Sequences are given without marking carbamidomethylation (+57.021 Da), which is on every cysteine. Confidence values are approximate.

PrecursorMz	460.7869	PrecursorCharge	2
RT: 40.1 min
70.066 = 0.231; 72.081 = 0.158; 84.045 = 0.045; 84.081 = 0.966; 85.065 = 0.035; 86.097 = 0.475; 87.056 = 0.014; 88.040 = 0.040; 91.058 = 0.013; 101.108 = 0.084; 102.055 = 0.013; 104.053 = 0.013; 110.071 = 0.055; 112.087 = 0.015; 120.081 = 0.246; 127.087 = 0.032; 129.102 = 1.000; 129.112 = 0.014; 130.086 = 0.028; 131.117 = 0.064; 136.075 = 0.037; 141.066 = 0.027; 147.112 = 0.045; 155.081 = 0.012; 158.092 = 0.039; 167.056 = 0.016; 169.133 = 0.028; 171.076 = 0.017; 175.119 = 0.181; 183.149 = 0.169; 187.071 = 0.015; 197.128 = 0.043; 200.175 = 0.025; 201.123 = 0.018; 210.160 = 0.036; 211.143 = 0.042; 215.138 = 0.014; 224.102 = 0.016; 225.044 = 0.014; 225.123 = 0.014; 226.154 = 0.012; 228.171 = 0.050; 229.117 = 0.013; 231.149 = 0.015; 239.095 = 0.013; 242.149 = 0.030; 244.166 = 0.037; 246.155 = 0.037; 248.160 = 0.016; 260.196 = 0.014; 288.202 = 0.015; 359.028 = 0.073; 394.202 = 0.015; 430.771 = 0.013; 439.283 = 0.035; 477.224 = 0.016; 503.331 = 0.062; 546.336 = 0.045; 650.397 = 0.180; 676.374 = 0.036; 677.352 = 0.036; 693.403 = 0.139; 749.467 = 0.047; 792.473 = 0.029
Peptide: KVFSK(+43.01)LR, 0.75
Neutral mass: 919.559 Da
Peaks accounted for:
70.066 = 0.231 (unknown); 72.081 = 0.158 (immonium V); 84.045 = 0.045 (unknown); 84.081 = 0.966 (immonium K-NH3); 85.065 = 0.035 (unknown); 86.097 = 0.475 (immonium L/I); 87.056 = 0.014 (unknown); 88.040 = 0.040 (unknown); 91.058 = 0.013 (unknown); 101.108 = 0.084 (a1); 102.055 = 0.013 (unknown); 104.053 = 0.013 (unknown); 110.071 = 0.055 (unknown); 112.087 = 0.015 (immonium R-NH3); 120.081 = 0.246 (immonium F); 127.087 = 0.032 (unknown); 129.102 = 1.000 (unknown); 129.112 = 0.014 (immonium R); 130.086 = 0.028 (unknown); 131.117 = 0.064 (unknown); 136.075 = 0.037 (unknown); 141.066 = 0.027 (unknown); 147.112 = 0.045 (unknown); 155.081 = 0.012 (unknown); 158.092 = 0.039 (y1-NH3); 167.056 = 0.016 (unknown); 169.133 = 0.028 (unknown); 171.076 = 0.017 (unknown); 175.119 = 0.181 (y1); 183.149 = 0.169 (unknown); 187.071 = 0.015 (unknown); 197.128 = 0.043 (unknown); 200.175 = 0.025 (a2); 201.123 = 0.018 (unknown); 210.160 = 0.036 (b2-H2O); 211.143 = 0.042 (b2-NH3); 215.138 = 0.014 (unknown); 224.102 = 0.016 (unknown); 225.044 = 0.014 (unknown); 225.123 = 0.014 (unknown); 226.154 = 0.012 (unknown); 228.171 = 0.050 (b2); 229.117 = 0.013 (unknown); 231.149 = 0.015 (unknown); 239.095 = 0.013 (unknown); 242.149 = 0.030 (unknown); 244.166 = 0.037 (unknown); 246.155 = 0.037 (unknown); 248.160 = 0.016 (unknown); 260.196 = 0.014 (unknown); 288.202 = 0.015 (y2); 359.028 = 0.073 (unknown); 394.202 = 0.015 (unknown); 430.771 = 0.013 (unknown); 439.283 = 0.035 (unknown); 477.224 = 0.016 (unknown); 503.331 = 0.062 (unknown); 546.336 = 0.045 (y4); 650.397 = 0.180 (unknown); 676.374 = 0.036 (y5-NH3); 677.352 = 0.036 (unknown); 693.403 = 0.139 (y5); 749.467 = 0.047 (unknown); 792.473 = 0.029 (y6)

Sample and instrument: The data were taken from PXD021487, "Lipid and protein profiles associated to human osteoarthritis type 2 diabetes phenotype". This sample is of Homo sapiens origin. Sample details: material: cartilage tissue; clinical group: osteoarthritis; extract: tryptic peptide digest. The peptides come from proteins digested with trypsin. Spectra were acquired by HCD fragmentation; the instrument was Q Exactive.